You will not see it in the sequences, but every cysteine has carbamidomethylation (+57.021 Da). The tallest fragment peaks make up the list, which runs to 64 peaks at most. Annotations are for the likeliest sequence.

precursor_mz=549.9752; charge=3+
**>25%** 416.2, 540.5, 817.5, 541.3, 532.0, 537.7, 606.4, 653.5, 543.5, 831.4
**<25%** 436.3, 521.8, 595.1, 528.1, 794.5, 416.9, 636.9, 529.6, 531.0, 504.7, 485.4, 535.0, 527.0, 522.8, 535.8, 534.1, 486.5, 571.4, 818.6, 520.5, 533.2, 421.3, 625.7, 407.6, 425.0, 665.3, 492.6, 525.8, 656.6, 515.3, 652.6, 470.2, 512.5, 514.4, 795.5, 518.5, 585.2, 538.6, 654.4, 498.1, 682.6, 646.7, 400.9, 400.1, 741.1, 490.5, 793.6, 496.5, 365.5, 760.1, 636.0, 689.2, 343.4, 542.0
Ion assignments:
y3 +MAK[Oxidation] 365.5
y4 +A 436.3
y6 +GL 606.4
y8 +PQ 831.4
y8^2 416.2
y9^2 +Y 498.1
y12^2 +PIT 653.5
b3 +KLT 343.4
b7 817.5
b7 13C 818.6
Best candidate: KLTPITYPQGLAMAK[Oxidation]
Assignment confidence: 90%
Mods: oxidation on K15
Calculated mass: 1646.9066 Da
Intensity explained: 27%
Bonds covered: 6 of 14
Order taken from the database: K1-T3, P4-T6, P8-Q9, G10-L11, M13-K15

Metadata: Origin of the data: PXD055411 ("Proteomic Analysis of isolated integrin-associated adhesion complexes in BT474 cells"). Material from Homo sapiens was analysed. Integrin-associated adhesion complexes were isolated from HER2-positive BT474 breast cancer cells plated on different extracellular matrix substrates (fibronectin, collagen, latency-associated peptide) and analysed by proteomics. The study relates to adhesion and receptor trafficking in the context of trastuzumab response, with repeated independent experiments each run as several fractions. The sample: strain: BT474; material: isolated integrin-associated adhesion complexes. Mass spectrometer used: LTQ FT. Low-resolution MS/MS; allow 0.5 m/z on fragment masses.